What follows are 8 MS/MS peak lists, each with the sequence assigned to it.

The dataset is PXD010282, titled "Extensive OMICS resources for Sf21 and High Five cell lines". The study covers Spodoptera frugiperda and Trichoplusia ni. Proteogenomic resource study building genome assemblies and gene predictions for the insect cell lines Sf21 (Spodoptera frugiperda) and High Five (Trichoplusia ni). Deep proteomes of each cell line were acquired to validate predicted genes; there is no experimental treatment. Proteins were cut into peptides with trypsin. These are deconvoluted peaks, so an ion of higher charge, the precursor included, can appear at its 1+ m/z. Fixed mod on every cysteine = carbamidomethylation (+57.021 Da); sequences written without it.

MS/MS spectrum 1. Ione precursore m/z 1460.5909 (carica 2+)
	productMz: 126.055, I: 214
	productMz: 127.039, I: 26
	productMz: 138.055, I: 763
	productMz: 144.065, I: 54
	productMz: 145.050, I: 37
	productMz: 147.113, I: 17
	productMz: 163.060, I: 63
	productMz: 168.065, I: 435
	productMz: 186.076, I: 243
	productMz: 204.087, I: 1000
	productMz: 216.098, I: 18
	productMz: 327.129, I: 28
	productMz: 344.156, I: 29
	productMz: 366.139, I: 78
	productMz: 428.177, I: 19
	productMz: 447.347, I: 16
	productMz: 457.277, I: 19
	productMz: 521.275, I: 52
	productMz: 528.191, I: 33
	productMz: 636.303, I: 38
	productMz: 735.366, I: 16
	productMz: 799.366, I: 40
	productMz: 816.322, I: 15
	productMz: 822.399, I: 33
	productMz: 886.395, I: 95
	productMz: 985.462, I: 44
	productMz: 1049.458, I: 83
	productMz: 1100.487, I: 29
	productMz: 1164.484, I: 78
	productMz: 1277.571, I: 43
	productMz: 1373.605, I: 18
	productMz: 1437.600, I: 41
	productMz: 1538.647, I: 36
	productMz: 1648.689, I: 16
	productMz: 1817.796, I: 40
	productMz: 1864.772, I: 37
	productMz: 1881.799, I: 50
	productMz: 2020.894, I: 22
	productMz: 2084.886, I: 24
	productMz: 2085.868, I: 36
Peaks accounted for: 138.055 -> HexNAc fragment oxonium; 144.065 -> HexNAc fragment oxonium; 147.113 -> y1; 168.065 -> HexNAc-2H2O oxonium; 186.076 -> HexNAc-H2O oxonium; 204.087 -> HexNAc oxonium; 216.098 -> b2; 327.129 -> b3-NH3; 344.156 -> b3; 366.139 -> HexHexNAc oxonium; 428.177 -> b4-NH3; 457.277 -> y4-CH4SO; 521.275 -> y4; 528.191 -> Hex2HexNAc oxonium; 636.303 -> y5; 735.366 -> y6-CH4SO; 799.366 -> y6; 816.322 -> b7-NH3; 822.399 -> y7-CH4SO; 886.395 -> y7; 985.462 -> y8-CH4SO; 1049.458 -> y8; 1100.487 -> y9-CH4SO; 1164.484 -> y9; 1277.571 -> y10; 1373.605 -> y11-CH4SO; 1437.600 -> y11; 1538.647 -> y12; 1648.689 -> y13-H2O; 1881.799 -> Y0; 2084.886 -> Y1
Proposed sequence: TNQTCLDYSYDNM[Oxidation]IK plus an N-glycan near 1038 Da; its composition is open
Chance of being right: 90%

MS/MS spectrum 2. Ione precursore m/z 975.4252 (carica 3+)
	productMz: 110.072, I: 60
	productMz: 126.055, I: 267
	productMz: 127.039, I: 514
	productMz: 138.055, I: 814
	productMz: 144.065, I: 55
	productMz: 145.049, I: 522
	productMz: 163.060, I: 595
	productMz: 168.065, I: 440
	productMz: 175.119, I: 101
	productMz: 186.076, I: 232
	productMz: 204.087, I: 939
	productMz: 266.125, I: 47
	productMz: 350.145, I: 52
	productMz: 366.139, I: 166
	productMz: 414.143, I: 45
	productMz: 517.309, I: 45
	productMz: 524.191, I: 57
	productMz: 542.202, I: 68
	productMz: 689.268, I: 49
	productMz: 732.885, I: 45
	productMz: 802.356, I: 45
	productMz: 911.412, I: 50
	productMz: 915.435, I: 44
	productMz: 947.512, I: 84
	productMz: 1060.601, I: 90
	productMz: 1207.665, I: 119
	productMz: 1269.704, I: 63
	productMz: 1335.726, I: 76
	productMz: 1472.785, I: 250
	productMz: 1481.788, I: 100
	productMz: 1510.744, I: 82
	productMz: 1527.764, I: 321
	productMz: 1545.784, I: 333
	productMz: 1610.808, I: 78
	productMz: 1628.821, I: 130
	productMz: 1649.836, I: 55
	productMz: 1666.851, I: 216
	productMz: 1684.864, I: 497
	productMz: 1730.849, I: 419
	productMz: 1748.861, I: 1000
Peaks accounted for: 110.072 -> imm H; 138.055 -> HexNAc fragment oxonium; 144.065 -> HexNAc fragment oxonium; 168.065 -> HexNAc-2H2O oxonium; 175.119 -> y1; 186.076 -> HexNAc-H2O oxonium; 204.087 -> HexNAc oxonium; 266.125 -> internal HQ; 350.145 -> b3-CH4SO; 366.139 -> HexHexNAc oxonium; 414.143 -> b3; 517.309 -> y4; 524.191 -> b4-H2O; 542.202 -> b4; 689.268 -> b5; 802.356 -> b6; 915.435 -> b7; 1269.704 -> y10; 1545.784 -> Y0; 1748.861 -> Y1
Proposed sequence: EM[Oxidation]HQFLIN[Glycan:HexNAc2Hex6]QTLR
Chance of being right: 90%
Chemical formula: C119H194N22O60S

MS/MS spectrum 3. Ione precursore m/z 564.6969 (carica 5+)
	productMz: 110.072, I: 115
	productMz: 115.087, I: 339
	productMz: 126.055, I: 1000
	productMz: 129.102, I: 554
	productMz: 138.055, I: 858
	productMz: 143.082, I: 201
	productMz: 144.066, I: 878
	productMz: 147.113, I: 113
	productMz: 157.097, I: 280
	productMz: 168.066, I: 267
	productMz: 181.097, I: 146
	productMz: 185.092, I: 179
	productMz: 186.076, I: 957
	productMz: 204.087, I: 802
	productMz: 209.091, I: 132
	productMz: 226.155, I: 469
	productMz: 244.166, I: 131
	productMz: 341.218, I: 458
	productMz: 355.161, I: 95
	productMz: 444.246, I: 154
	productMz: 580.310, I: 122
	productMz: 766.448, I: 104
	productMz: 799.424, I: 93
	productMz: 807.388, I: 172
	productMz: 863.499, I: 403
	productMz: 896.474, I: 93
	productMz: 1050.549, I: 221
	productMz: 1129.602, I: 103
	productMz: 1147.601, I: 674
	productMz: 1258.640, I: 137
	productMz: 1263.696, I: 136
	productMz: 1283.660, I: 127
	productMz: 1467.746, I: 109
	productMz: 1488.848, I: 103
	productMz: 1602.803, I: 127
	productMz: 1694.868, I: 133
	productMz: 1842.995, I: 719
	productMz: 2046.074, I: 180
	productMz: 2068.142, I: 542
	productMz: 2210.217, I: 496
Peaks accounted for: 115.087 -> a2; 129.102 -> y1-H2O; 138.055 -> HexNAc fragment oxonium; 143.082 -> b2; 144.066 -> HexNAc fragment oxonium; 147.113 -> y1; 168.066 -> HexNAc-2H2O oxonium; 186.076 -> HexNAc-H2O oxonium; 204.087 -> HexNAc oxonium; 226.155 -> internal PK; 355.161 -> internal PQE; 444.246 -> y4; 580.310 -> internal PKPQE; 766.448 -> y7; 863.499 -> y8; 1263.696 -> y12; 1488.848 -> y14; 1842.995 -> y17; 2068.142 -> y19; 2210.217 -> Y0
Proposed sequence: AAPKPQEPKPTTTPPPKPAEK and O-linked sugar of composition HexNAc3 (+609.238 Da), position not fixed by the fragments
Chance of being right: 90%

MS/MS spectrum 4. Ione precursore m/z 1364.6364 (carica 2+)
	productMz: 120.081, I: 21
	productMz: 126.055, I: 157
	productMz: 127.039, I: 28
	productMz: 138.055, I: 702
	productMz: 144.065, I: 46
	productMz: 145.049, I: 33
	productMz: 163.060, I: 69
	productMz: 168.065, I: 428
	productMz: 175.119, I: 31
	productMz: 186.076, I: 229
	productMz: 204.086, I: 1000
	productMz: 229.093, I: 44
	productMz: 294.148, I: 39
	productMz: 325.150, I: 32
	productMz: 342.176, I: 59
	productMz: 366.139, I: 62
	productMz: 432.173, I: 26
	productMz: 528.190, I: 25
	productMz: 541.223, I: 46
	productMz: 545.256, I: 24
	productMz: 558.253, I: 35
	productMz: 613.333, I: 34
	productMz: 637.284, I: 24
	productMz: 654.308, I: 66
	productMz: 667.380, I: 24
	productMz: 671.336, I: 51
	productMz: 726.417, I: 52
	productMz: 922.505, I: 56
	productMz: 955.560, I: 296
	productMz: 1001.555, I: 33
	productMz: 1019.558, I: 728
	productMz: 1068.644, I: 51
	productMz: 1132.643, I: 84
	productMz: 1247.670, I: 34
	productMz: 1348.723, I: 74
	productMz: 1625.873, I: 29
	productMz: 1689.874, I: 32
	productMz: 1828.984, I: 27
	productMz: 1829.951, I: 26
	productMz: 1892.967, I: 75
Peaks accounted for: 120.081 -> imm F; 138.055 -> HexNAc fragment oxonium; 144.065 -> HexNAc fragment oxonium; 168.065 -> HexNAc-2H2O oxonium; 186.076 -> HexNAc-H2O oxonium; 204.086 -> HexNAc oxonium; 229.093 -> b2; 294.148 -> y2; 325.150 -> b3-NH3; 342.176 -> b3; 366.139 -> HexHexNAc oxonium; 528.190 -> Hex2HexNAc oxonium; 541.223 -> b5-NH3; 558.253 -> b5; 613.333 -> internal PPGTFL; 654.308 -> b6-NH3; 667.380 -> y5; 671.336 -> b6; 922.505 -> y8; 955.560 -> y9-CH4SO; 1001.555 -> y9-H2O; 1019.558 -> y9; 1068.644 -> y10-CH4SO; 1132.643 -> y10; 1247.670 -> y11; 1348.723 -> y12; 1689.874 -> Y0; 1892.967 -> Y1
Proposed sequence: NNITDLPPGTFLLM[Oxidation]K with an N-glycan of about 1038 Da, composition not settled
Chance of being right: 90%

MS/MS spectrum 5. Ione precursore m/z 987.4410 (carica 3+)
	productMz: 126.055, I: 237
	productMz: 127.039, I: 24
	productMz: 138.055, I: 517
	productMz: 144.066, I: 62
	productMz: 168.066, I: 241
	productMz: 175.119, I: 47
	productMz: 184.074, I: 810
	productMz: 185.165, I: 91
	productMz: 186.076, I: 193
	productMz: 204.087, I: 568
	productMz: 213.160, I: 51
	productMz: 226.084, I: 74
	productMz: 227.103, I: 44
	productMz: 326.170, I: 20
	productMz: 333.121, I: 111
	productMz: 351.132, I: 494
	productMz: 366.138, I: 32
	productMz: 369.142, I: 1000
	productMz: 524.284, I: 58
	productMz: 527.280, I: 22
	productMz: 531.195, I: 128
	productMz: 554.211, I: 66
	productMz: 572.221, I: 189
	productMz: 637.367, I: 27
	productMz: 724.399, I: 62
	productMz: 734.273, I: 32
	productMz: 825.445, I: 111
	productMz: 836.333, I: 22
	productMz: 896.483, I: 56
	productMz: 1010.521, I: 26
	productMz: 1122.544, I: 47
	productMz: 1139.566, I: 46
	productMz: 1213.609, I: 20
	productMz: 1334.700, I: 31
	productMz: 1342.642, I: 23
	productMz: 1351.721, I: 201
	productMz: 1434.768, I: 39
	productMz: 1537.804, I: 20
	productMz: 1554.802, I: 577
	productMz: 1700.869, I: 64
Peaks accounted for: 138.055 -> HexNAc fragment oxonium; 144.066 -> HexNAc fragment oxonium; 168.066 -> HexNAc-2H2O oxonium; 175.119 -> y1; 185.165 -> a2; 186.076 -> HexNAc-H2O oxonium; 204.087 -> HexNAc oxonium; 213.160 -> b2; 366.138 -> HexHexNAc oxonium; 524.284 -> y4; 527.280 -> b5; 637.367 -> y5; 724.399 -> y6; 825.445 -> y7; 896.483 -> y8; 1010.521 -> y9; 1122.544 -> y10-NH3; 1139.566 -> y10; 1351.721 -> Y0; 1554.802 -> Y1; 1700.869 -> Y1+Fuc
Proposed sequence: LVEN[Glycan:HexNAc4Hex4Fuc1]ATSLSYVR isolated at M+2
Chance of being right: 90%
Chemical formula: C121H200N20O64

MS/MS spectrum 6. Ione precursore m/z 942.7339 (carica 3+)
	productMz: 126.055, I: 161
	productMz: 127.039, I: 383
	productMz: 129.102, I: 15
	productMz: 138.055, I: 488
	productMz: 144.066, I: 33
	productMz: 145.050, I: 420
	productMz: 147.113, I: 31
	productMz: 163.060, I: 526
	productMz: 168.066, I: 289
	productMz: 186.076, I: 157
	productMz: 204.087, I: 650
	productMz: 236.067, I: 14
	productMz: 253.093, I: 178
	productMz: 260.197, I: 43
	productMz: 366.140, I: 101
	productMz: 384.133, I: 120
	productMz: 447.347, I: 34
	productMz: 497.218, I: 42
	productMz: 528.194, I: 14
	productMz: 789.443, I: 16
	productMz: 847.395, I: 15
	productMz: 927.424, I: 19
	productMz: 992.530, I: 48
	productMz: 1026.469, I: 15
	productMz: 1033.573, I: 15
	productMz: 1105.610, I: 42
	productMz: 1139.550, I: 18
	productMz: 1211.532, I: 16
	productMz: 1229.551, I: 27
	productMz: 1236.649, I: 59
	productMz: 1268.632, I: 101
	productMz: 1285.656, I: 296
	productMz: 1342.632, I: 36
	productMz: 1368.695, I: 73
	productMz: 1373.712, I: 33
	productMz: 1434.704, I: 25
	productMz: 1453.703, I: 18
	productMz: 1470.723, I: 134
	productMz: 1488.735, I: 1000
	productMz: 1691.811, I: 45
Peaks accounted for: 129.102 -> y1-H2O; 138.055 -> HexNAc fragment oxonium; 144.066 -> HexNAc fragment oxonium; 147.113 -> y1; 168.066 -> HexNAc-2H2O oxonium; 186.076 -> HexNAc-H2O oxonium; 204.087 -> HexNAc oxonium; 253.093 -> b2; 260.197 -> y2; 366.140 -> HexHexNAc oxonium; 384.133 -> b3; 497.218 -> b4; 528.194 -> Hex2HexNAc oxonium; 789.443 -> y7; 1026.469 -> b9; 1033.573 -> y9; 1139.550 -> b10; 1285.656 -> Y0; 1488.735 -> Y1; 1691.811 -> Y2
Proposed sequence: DHMITN[Glycan:HexNAc2Hex7]NTVLK
Chance of being right: 90%
Chemical formula: C112H188N18O63S

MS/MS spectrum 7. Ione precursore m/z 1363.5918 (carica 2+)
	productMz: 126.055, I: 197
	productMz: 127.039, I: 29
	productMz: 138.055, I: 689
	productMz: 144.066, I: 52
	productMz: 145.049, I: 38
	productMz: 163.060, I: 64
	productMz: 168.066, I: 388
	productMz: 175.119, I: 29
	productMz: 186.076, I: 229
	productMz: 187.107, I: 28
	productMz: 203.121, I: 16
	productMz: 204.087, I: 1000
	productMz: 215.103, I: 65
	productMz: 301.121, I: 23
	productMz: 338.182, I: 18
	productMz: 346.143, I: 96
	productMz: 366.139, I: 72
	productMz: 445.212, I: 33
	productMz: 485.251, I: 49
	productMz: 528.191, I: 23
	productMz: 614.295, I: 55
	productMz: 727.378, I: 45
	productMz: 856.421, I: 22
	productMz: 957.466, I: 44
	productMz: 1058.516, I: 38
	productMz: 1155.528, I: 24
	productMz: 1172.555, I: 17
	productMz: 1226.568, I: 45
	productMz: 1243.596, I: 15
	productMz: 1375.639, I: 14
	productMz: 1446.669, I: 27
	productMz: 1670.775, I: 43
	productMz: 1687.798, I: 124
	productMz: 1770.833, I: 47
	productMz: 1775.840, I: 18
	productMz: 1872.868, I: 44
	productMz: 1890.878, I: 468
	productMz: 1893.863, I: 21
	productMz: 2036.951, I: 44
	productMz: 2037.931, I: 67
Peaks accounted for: 138.055 -> HexNAc fragment oxonium; 144.066 -> HexNAc fragment oxonium; 168.066 -> HexNAc-2H2O oxonium; 175.119 -> y1; 186.076 -> HexNAc-H2O oxonium; 187.107 -> a2; 204.087 -> HexNAc oxonium; 215.103 -> b2; 338.182 -> y2; 346.143 -> b3; 366.139 -> HexHexNAc oxonium; 445.212 -> b4; 485.251 -> y3; 528.191 -> Hex2HexNAc oxonium; 614.295 -> y4; 727.378 -> y5; 856.421 -> y6; 957.466 -> y7; 1058.516 -> y8; 1155.528 -> y9-NH3; 1172.555 -> y9; 1226.568 -> y10-NH3; 1243.596 -> y10; 1687.798 -> Y0; 1890.878 -> Y1; 2036.951 -> Y1+Fuc
Proposed sequence: DVMVAN[Glycan:HexNAc2Hex3Fuc1]TTEIEFYR
Chance of being right: 90%
Chemical formula: C114H180N20O54S

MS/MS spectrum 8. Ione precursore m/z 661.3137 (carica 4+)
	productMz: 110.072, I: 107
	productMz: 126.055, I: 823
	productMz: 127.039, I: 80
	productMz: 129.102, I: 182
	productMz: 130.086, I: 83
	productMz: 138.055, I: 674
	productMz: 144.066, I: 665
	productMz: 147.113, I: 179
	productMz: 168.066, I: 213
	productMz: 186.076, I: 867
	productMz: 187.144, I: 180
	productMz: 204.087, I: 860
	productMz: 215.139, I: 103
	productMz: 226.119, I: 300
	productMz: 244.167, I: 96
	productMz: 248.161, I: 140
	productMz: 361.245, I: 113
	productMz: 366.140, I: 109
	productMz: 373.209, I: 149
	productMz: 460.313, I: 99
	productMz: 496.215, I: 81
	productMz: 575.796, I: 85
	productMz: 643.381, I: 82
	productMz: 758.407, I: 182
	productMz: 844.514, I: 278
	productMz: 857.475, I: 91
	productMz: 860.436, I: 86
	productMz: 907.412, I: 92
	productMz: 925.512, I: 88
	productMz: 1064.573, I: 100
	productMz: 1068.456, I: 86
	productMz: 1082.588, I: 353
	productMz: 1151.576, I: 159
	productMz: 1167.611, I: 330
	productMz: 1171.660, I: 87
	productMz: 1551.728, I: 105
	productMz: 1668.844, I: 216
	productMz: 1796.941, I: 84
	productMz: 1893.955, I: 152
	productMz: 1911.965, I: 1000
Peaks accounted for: 110.072 -> imm H; 129.102 -> y1-H2O; 130.086 -> y1-NH3; 138.055 -> HexNAc fragment oxonium; 144.066 -> HexNAc fragment oxonium; 147.113 -> y1; 168.066 -> HexNAc-2H2O oxonium; 186.076 -> HexNAc-H2O oxonium; 187.144 -> internal IT-CO; 204.087 -> HexNAc oxonium; 215.139 -> internal IT; 226.119 -> b2-H2O; 248.161 -> y2; 361.245 -> y3; 366.140 -> HexHexNAc oxonium; 460.313 -> y4; 496.215 -> b4; 844.514 -> y8; 1068.456 -> b10; 1171.660 -> y11; 1551.728 -> b15; 1668.844 -> y16; 1796.941 -> y17; 1911.965 -> Y0
Proposed sequence: DKHDGTSPTEPTSVVITK, carrying O-linked sugar of composition HexNAc2Hex2 (+730.264 Da) at an undetermined site
Chance of being right: 90%